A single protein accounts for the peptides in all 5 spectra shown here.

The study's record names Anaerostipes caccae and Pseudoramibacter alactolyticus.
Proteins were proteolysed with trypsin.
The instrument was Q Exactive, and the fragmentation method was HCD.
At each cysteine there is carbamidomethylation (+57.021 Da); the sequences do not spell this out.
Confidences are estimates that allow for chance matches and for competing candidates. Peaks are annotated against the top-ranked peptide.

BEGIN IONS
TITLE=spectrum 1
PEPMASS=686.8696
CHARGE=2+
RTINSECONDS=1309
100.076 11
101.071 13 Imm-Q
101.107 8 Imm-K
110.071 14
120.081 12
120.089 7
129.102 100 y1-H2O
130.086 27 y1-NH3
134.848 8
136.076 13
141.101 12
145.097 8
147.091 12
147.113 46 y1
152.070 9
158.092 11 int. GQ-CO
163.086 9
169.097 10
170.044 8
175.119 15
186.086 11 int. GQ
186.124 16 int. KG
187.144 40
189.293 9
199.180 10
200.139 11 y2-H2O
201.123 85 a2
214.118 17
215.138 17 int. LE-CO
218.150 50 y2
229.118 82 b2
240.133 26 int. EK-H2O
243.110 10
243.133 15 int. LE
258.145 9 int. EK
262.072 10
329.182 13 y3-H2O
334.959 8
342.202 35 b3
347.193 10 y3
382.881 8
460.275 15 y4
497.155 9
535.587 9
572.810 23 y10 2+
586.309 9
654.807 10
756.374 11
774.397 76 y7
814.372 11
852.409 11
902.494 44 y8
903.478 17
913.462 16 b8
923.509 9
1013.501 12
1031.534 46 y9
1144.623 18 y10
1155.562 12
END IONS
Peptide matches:
  DLLEKGQEIEAK	99%

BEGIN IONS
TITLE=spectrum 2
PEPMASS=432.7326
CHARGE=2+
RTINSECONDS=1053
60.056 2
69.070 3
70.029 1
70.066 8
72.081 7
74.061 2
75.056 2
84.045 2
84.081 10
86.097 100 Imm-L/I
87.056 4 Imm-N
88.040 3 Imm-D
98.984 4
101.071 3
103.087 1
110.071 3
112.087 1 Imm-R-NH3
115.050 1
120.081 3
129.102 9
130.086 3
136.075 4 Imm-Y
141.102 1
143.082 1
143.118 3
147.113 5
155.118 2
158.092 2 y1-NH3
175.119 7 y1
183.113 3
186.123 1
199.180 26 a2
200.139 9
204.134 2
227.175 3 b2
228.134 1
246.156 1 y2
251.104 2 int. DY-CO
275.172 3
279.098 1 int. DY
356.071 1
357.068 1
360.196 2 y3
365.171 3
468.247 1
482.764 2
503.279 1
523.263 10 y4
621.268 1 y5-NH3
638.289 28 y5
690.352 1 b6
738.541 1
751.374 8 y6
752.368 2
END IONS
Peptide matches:
  IIDYNAR	99%

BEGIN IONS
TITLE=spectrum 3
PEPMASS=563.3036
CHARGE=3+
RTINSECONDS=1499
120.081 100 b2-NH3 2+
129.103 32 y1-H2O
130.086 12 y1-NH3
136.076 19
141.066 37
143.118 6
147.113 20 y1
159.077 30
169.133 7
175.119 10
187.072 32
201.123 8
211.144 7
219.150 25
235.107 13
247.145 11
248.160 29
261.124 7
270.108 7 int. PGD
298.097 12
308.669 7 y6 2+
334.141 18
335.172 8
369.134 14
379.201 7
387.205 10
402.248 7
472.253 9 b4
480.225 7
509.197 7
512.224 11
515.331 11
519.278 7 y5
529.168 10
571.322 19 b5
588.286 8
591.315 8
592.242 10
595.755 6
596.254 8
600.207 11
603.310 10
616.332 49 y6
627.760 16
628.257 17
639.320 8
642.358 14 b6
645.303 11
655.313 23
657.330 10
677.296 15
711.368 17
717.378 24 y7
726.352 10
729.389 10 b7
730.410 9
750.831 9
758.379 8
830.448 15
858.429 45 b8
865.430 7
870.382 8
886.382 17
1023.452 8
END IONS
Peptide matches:
  RVESVASELTPGDTVK	99%

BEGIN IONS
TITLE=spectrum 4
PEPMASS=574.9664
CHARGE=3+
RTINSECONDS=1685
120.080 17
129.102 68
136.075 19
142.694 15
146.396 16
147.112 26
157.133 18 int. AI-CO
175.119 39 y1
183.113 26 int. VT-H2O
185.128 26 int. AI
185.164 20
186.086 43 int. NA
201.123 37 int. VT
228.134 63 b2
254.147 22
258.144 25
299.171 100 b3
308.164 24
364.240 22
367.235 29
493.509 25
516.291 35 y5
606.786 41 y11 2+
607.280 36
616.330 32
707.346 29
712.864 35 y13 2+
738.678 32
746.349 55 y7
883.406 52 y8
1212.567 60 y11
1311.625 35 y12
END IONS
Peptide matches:
  INAIVTDLHDDNGAVR	99%

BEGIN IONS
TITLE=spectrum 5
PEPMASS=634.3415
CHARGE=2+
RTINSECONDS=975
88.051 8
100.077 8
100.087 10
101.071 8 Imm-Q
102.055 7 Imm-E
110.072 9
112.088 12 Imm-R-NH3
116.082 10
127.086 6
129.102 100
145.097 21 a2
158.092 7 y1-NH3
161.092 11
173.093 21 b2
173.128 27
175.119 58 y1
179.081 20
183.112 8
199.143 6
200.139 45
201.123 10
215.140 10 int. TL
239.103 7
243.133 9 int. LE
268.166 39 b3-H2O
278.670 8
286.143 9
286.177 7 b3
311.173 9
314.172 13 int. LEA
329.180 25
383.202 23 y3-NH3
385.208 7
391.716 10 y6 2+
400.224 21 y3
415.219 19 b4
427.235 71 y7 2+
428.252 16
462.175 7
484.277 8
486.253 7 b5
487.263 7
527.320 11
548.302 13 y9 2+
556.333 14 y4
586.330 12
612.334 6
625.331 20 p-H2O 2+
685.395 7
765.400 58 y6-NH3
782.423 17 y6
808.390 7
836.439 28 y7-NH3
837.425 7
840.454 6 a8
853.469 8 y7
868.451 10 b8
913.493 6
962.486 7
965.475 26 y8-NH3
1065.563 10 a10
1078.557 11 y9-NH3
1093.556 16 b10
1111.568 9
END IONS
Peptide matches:
  ATLEAPERPQR	99%

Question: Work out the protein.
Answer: 4-hydroxy-3-methylbut-2-enyl diphosphate reductase (ispH, E6MGB2, Pseudoramibacter alactolyticus).

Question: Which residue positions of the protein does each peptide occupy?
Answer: INAIVTDLHDDNGAVR (363-378), IIDYNAR (451-457), DLLEKGQEIEAK (535-546), RVESVASELTPGDTVK (615-630), ATLEAPERPQR (649-659).

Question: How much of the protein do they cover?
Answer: Residues covered: 62; residues in the protein: 728; coverage: 9%.